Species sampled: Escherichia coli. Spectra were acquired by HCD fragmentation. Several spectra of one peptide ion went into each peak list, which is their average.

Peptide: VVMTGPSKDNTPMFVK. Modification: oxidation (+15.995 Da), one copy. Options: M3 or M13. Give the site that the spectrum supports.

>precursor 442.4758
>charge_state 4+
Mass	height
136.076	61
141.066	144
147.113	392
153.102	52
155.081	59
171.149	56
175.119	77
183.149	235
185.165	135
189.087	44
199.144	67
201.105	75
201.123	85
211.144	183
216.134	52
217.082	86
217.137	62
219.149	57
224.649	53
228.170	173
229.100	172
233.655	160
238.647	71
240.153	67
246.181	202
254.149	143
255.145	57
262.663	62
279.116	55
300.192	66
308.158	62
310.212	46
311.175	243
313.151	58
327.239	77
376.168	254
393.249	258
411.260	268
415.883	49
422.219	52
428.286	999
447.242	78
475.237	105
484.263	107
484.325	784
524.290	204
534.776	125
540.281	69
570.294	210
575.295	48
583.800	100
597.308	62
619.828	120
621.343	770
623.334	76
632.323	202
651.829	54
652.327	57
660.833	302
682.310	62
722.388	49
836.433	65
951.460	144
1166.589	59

Localized to M3: VVM[+15.9949]TGPSKDNTPMFVK. Ion evidence (y5^2+ at 311.175, y5 at 621.343 and y12^2+ at 660.833) fits M3, not M13.

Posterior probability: 0.99
Peaks accounted for: 147.113 = y1, 246.181 = y2, 393.249 = y3, 524.290 = y4, 621.343 = y5, 311.175 = y5^2+, 722.388 = y6, 836.433 = y7, 951.460 = y8, 540.281 = y9^2+, 1166.589 = y10, 583.800 = y10^2+, 632.323 = y11^2+, 660.833 = y12^2+, 199.144 = b2, 228.170 = y2-18, 651.829 = y12-18^2+, 652.327 = y12-17^2+, 171.149 = a2, 313.151 = int(NTP), 376.168 = int(PMF), 475.237 = int(PMFV)